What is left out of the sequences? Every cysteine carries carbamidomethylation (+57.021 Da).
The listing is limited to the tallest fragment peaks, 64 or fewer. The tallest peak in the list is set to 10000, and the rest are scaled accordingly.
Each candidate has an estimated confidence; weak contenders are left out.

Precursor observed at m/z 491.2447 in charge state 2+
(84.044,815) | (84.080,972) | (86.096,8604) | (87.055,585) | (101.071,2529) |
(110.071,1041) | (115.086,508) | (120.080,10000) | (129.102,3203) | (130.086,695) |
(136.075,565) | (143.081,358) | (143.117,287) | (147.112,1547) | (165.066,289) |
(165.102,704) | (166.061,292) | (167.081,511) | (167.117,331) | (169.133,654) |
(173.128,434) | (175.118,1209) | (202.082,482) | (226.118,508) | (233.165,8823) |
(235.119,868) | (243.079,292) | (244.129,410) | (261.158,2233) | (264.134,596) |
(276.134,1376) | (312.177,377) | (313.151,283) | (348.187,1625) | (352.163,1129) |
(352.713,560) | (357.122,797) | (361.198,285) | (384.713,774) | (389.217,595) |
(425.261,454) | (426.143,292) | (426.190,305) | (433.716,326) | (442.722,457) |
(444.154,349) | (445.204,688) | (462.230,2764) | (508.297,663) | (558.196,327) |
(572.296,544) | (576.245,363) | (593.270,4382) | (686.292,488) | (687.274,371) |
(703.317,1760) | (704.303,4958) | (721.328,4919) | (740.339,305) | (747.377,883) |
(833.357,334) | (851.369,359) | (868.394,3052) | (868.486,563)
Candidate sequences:
1. LFQMNSNK, secure
Molecular formula: C42H68N12O13S | Monoisotopic mass: 980.4750 Da | Matched intensity: 79% | Species: Prevotella intermedia
What each peak is: y1+ (147.112); y3+ (348.187); y4+ (462.230); y5+ (593.270); y7+ (868.394); b2+ (261.158); b3+ (389.217); b6+ (721.328); y1-H2O+ (129.102); y1-NH3+ (130.086); y2-NH3+ (244.129); y4-NH3+ (445.204); y5-NH3+ (576.245); y6-H2O++ (352.163); y7-NH3+ (851.369); y7-NH3++ (426.190); b6-H2O+ (703.317); b6-NH3+ (704.303); a2+ (233.165); int NS (202.082); int FQ (276.134); imm(Q-NH3) (84.044); imm(K-NH3) (84.080); imm(L/I) (86.096); imm(N) (87.055); imm(Q) (101.071); imm(F) (120.080)

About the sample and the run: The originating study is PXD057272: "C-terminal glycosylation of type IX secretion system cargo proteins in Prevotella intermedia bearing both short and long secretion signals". Derived from Prevotella intermedia ATCC 25611 = DSM 20706. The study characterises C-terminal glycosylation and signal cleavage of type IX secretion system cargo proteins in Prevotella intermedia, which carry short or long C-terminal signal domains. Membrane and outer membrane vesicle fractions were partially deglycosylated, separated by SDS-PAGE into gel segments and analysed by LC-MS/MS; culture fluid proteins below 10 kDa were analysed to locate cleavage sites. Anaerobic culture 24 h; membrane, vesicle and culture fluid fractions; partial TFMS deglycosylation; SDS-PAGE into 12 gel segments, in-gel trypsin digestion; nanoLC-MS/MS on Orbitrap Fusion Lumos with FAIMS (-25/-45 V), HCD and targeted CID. Conditions of this sample: strain: ATCC 25611; medium: brain-heart infusion and tryptic soy broth with hemin, vitamin K and cysteine; time: 24 h growth. Proteins were digested with trypsin. Spectrometer: Orbitrap Fusion Lumos.